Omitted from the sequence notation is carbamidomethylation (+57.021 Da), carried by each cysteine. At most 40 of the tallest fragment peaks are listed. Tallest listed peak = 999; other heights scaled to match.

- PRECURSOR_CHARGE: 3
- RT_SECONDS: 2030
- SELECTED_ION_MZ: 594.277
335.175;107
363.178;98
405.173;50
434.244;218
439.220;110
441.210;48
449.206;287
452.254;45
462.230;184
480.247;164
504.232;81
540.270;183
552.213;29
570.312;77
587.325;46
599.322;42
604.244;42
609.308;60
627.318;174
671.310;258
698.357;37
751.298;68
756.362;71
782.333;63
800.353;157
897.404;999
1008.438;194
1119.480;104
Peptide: EGPPVFEQPEMTYEK
Assignment confidence: almost certain, 99%
Modified residues: none
Monoisotopic mass: 1779.8026 Da
Intensity explained: 79%
Stretches of unproven order: E1-V5, Y13-K15
Fragment assignments:
y3	439.22
y4	540.27
y5	671.31
y6	800.35
y7	897.40
y7²⁺	449.21
b5	480.25
b6	627.32
b7	756.36
y6-H2O	782.33
y8-NH3	1008.44
y8-H2O²⁺	504.23
b5-H2O	462.23
b6-H2O	609.31
a5	452.25
a6	599.32
int(PPVFEQ)	698.36
int(PEMTYE)	751.30

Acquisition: The sample was prepared from Arabidopsis thaliana. Sample conditions: strain: Col-0; time: 2.5 weeks growth; medium: soil, 16 hour photoperiod. For digestion, trypsin was used. Spectra from Q Exactive.